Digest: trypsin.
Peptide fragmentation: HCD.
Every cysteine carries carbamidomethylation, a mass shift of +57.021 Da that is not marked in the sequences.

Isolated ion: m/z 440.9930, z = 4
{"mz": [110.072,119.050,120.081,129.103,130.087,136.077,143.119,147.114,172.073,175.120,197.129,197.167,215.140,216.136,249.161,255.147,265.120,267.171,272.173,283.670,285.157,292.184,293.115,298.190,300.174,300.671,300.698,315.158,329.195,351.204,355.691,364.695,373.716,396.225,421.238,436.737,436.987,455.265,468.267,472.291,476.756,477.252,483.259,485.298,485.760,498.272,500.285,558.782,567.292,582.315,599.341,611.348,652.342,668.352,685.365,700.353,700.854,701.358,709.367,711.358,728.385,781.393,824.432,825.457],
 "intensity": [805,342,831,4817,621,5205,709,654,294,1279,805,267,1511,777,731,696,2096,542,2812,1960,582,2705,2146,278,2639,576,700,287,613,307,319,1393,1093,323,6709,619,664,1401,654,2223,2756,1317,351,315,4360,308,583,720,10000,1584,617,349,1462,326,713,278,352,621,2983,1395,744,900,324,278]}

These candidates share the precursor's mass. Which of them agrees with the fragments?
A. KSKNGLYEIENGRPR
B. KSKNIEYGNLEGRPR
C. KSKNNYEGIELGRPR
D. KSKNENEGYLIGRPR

Final answer: A, KSKNGLYEIENGRPR. Per candidate, the matched b and y ions number 14 for A, 7 for B, 6 for C and 8 for D.

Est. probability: 99%
Identified fragments:
| m/z | ion |
|---|---|
| 136.077 | imm(Y) |
| 172.073 | int. NG |
| 175.120 | y1 |
| 216.136 | b2 |
| 255.147 | y2-NH3 |
| 265.120 | int. YE-CO |
| 272.173 | y2 |
| 285.157 | int. NGL |
| 293.115 | int. YE |
| 300.174 | y5 2+ |
| 355.691 | y6-H2O 2+ |
| 364.695 | y6 2+ |
| 396.225 | b7 2+ |
| 421.238 | y7 2+ |
| 436.737 | precursor-NH3 4+ |
| 436.987 | precursor-NH3 4+ 13C |
| 468.267 | y4-NH3 |
| 476.756 | y8-H2O 2+ |
| 485.298 | y4 |
| 485.760 | y8 2+ |
| 498.272 | b5-NH3 |
| 558.782 | y9-NH3 2+ |
| 567.292 | y9 2+ |
| 582.315 | y5-NH3 |
| 599.341 | y5 |
| 652.342 | y11 2+ |
| 700.854 | y12-NH3 2+ |
| 709.367 | y12 2+ |
| 711.358 | y6-NH3 |
| 728.385 | y6 |